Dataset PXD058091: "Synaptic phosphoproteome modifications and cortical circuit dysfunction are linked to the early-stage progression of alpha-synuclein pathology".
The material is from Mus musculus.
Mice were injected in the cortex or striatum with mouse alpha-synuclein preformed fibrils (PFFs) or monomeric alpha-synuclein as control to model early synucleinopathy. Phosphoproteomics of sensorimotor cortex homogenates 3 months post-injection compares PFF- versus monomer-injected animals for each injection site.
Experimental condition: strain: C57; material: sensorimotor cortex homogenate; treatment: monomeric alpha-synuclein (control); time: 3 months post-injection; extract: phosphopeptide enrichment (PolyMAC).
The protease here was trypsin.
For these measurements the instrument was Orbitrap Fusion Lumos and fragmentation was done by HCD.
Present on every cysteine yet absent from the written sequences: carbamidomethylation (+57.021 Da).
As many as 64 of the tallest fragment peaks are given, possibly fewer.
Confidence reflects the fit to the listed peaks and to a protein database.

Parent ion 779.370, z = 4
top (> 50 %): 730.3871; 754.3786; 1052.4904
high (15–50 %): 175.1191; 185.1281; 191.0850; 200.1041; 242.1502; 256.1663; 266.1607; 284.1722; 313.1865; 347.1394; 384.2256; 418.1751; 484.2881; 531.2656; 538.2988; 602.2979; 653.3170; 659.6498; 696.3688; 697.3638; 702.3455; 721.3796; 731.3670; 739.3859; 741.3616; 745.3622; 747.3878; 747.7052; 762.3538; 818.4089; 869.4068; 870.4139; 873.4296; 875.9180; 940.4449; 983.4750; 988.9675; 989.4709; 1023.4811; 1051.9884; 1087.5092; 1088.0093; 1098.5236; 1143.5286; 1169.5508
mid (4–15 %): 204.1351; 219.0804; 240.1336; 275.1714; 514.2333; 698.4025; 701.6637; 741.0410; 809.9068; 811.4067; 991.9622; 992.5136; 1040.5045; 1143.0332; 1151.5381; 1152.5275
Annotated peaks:
mz,ion
284.1722,y2 +HK
484.2881,y4 +SL
696.3688,y6 +PD
754.3786,y14²⁺
818.4089,y16²⁺ +GA
875.9180,y17²⁺ +D
940.4449,y18²⁺ +E
988.9675,y19²⁺ +P
659.6498,y19³⁺
219.0804,b2 +M[+15.9949]A
347.1394,b3 +Q
418.1751,b4 +A
531.2656,b5 +L
602.2979,b6 +A
266.1607,y2-H2O
1023.4811,y20-H3PO4²⁺
1051.9884,y21-H3PO4²⁺
1087.5092,y22-H3PO4²⁺
1151.5381,y23-H3PO4²⁺
514.2333,b5-NH3
538.2988,b6-CH4SO
191.0850,a2
256.1663,int. ALA
313.1865,int. QAL
384.2256,int. AQAL
989.4709,y19²⁺ 13C
1052.4904,y21-H3PO4²⁺ 13C
1088.0093,y22-H3PO4²⁺ 13C
Proposed peptides:
* M[+15.9949]AQALALQAGS[+79.9663]PEDGAPPRGSESTPDSLHK (0.90)
PTMs: oxidation on M1 and phosphorylation on S11 | Chemical formula: C126H205N38O50PS | Intensity explained: 50% | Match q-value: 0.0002 | Source protein: Liprin-alpha-3 (Ppfia3, P60469) | Protein's organism: Mus musculus | Measured neutral mass: 3113.451 Da | Order not fixed by the main ion series: M1-A2, L7-S11, G15-A16, P17-T24, P25-D26, S27-L28, H29-K30